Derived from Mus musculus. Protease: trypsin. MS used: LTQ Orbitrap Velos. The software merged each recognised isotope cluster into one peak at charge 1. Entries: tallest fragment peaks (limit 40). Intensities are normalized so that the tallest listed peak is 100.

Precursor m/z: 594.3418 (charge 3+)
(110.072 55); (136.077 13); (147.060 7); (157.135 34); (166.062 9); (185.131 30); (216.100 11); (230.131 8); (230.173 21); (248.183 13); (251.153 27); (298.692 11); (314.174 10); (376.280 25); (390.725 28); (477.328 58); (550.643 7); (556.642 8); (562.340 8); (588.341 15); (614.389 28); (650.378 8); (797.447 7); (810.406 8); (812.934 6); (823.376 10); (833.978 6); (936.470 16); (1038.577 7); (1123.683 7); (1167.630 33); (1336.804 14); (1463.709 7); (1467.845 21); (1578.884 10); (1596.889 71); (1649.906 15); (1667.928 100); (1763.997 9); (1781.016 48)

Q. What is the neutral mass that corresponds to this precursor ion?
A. Take the m/z, subtract 1.00728, multiply what remains by 3, and you get 1780.004 Da.

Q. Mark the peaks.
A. 376.280 -> y1 +K[+229.1629], 477.328 -> y2 +T, 614.389 -> y3 +H, 1123.683 -> y8, 562.340 -> y8 2+, 1336.804 -> y10 +GR, 1467.845 -> y11 +M, 1596.889 -> y12 +E, 1667.928 -> y13 +A, 185.131 -> b2 +IA, 314.174 -> b3 +E, 1167.630 -> b11, 298.692 -> y3-H2O 2+, 1578.884 -> y12-H2O, 1649.906 -> y13-H2O, 157.135 -> a2, 588.341 -> parent-H2O 3+, 1781.016 -> parent, 110.072 -> immonium H, 230.173 -> intact tag

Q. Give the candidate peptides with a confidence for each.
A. IAEMGRPILGEHTK[+229.1629]
How sure: 90%

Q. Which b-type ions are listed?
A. b2, b3 and b11.

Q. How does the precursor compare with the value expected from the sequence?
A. The error is +9.4 ppm, given a calculated m/z of 594.3362.

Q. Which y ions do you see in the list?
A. y1, y2, y3, y8, y10, y11, y12 and y13.

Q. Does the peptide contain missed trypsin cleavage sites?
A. No.